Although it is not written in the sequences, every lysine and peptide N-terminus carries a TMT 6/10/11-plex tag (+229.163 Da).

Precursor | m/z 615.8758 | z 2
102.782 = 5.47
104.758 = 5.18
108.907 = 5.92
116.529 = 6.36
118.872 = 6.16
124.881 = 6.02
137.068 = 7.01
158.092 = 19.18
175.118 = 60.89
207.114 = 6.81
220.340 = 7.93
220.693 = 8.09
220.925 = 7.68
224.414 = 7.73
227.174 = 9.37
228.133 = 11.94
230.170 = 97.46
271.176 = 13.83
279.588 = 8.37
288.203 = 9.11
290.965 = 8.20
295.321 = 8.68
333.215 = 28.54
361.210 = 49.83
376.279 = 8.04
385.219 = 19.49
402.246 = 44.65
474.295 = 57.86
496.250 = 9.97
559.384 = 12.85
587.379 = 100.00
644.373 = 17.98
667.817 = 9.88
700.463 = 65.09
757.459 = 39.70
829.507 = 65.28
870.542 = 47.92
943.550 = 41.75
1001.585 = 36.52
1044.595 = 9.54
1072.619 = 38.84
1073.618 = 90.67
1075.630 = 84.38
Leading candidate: MLLIENLR
Estimated confidence: 99%
Bond coverage: 7 of 7
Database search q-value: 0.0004
From protein: Integrin beta (ITGB4, A0A8C0M6I2)
Residues: 1283-1290
Protein's organism: Canis lupus
Precursor neutral mass: 1229.737 Da
Fragment ions: 158.092 (y1-NH3), 175.118 (y1), 227.174 (internal LL), 228.133 (internal NL), 230.170 (cleaved tag), 271.176 (y2-NH3), 288.203 (y2), 333.215 (a1), 361.210 (b1), 385.219 (y3-NH3), 402.246 (y3), 474.295 (b2), 559.384 (a3), 587.379 (b3), 644.373 (y5), 700.463 (b4), 757.459 (y6), 829.507 (b5), 870.542 (y7), 943.550 (b6)

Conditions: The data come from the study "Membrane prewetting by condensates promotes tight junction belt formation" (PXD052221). The sample analysed here came from Canis lupus familiaris. Sample conditions: strain: MDCK-II. The proteins had been digested by trypsin. Data were collected on Orbitrap Fusion Lumos.